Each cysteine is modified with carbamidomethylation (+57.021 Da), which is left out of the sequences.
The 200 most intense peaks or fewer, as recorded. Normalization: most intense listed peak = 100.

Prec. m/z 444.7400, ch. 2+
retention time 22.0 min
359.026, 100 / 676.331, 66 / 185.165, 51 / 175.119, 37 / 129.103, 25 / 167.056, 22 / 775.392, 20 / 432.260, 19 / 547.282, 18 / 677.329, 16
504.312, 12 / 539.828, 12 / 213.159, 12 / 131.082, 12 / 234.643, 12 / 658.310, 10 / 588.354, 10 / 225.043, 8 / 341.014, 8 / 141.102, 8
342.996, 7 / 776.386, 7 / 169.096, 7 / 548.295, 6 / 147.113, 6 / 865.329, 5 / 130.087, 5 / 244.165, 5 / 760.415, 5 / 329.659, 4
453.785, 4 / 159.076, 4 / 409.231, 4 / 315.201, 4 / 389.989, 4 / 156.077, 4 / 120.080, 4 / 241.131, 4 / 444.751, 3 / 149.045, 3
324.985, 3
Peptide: LVEDKER
Probability: 90%
Formula: C37H65N11O14
Calculated mass: 887.4712 Da
Protein: B-cell receptor-associated protein (Bcap29, Q5XIU4)
Location: 180-186
Species: Rattus norvegicus
Order taken from the database: K5-E6
Ion assignments:
- y1, 175.119
- y3, 432.260
- y4, 547.282
- y5, 676.331
- y6, 775.392
- b2, 213.159
- y5-H2O, 658.310
- y5-H2O++, 329.659
- a2, 185.165
- y5 isotope, 677.329

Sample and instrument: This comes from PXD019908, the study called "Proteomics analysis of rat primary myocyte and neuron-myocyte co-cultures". The sample originates from Rattus norvegicus. Conditions of this sample: material: neonatal cardiomyocyte and sympathetic neuron co-culture cells; treatment: co-culture with sympathetic stellate neurons. Digestion protease: trypsin. Acquisition was done on Q Exactive.